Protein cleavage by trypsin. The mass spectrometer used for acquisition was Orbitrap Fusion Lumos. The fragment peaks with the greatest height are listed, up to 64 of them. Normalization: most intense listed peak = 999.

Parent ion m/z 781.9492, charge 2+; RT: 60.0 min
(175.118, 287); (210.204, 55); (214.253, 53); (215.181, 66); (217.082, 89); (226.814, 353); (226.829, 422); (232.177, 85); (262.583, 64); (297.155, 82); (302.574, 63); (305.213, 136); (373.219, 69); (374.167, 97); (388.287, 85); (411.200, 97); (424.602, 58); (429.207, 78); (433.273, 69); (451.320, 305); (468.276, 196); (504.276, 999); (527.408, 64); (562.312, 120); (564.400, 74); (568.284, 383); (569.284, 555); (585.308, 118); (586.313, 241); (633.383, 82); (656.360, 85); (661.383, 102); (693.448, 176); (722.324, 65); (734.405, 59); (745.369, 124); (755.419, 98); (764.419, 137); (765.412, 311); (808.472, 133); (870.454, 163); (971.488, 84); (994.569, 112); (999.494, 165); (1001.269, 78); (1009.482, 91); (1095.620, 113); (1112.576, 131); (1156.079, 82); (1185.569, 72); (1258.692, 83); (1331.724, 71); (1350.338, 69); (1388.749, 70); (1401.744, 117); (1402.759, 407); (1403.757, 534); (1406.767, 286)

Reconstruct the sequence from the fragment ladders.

The precursor at m/z 781.9492, charge 2+, has a neutral mass of 1561.884 Da.

For the y series, read from the C-terminus and start from water plus a proton (19.018):
y1 451.320: +432.302 = K(+304.21)
y2 564.400: +113.080 = L/I
y3 693.448: +129.048 = a gap consistent with E
y4 808.472: +115.024 = D
y? 994.569: +186.097 = a gap that fits W, or S + V (order open)
y? 1095.620: +101.051 = T
Delta (MH+ - last y): 467.27 = Y with the terminal +304.21

The b series is read from the N-terminus and starts from a proton (1.007):
b1 468.276: +467.269 = Y with the terminal +304.21
b3 656.360: +188.084 = a gap that fits S + T (order open)
b4 755.419: +99.059 = V
b5 870.454: +115.035 = D
b6 999.494: +129.040 = a gap consistent with E
b7 1112.576: +113.082 = L/I
Remainder from the last b ion to MH+ minus water: 432.30 = K(+304.21)

The complement of y 994.569 lies 87.03 from b 656.360: S

Combined: (tmtpro)-YTSVD<gap 129.040>LK(tmtpro). These steps give only the mass of each gap. Mass does not tell L from I, so L stands for either.

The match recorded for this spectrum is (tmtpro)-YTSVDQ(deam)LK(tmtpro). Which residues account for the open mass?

Gap 129.040 -> Q(deam) (129.043)
Peptide mass: 1561.885 Da (calculated).

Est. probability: 0.99
Ion assignments: y1 +K(tmtpro) 451.320; y2 +L 564.400; y3 +Q(deam) 693.448; y4 +D 808.472; y6 +SV 994.569; y7 +T 1095.620; b1 +(tmtpro)-Y 468.276; b3 +TS 656.360; b4 +V 755.419; b5 +D 870.454; b6 +Q(deam) 999.494; b7 +L 1112.576; cleaved tag 305.213